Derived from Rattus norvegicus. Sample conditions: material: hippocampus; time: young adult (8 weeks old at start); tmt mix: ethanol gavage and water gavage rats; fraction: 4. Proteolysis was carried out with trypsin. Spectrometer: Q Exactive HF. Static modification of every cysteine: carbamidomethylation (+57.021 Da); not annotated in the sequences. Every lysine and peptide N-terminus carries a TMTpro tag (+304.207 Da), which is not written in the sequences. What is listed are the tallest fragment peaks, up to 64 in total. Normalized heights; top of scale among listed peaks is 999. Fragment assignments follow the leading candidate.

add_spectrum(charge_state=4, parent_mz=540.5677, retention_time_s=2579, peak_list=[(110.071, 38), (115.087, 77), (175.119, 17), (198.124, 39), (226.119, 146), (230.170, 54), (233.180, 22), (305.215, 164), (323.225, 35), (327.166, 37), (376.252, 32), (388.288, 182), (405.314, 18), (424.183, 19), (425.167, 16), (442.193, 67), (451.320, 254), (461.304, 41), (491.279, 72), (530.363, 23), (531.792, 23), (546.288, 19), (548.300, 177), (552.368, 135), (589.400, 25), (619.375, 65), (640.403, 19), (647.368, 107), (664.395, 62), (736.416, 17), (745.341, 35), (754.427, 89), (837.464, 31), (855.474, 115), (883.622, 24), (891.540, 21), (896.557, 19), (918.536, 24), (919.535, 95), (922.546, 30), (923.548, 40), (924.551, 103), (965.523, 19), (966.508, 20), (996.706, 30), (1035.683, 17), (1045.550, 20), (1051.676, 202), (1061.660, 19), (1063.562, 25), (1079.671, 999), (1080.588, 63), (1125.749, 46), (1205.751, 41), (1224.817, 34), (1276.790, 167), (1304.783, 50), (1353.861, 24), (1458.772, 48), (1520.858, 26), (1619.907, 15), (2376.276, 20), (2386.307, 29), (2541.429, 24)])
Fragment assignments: {"y1": 451.320, "y2": 552.368, "y4": 754.427, "y5": 855.474, "y7": 1080.588, "b1": 376.252, "b2": 491.279, "b3": 548.300, "b4": 647.368, "b5": 1079.671, "b7": 1304.783, "b9": 1520.858, "y4-H2O": 736.416, "y5-H2O": 837.464, "y6-H2O": 965.523, "y6-NH3": 966.508, "y7-NH3": 1063.562, "y7-H2O 2+": 531.792, "b5-H2O": 1061.660, "a4": 619.375, "a5": 1051.676, "a7": 1276.790, "internal PQ-CO": 198.124, "internal PQ": 226.119, "internal PQT": 327.166, "internal PQTN(deam)": 442.193, "internal KP": 530.363, "internal GVK": 589.400, "tag ion": 305.215}
Matches:
1. ADGVKPQTN(deam)STK - confident
Molecular formula: C75[13C]21H162N18[15N]6O30
Monoisotopic mass: 2158.2415 Da
Precursor mass error: +0.1 ppm
Intensity explained: 70%
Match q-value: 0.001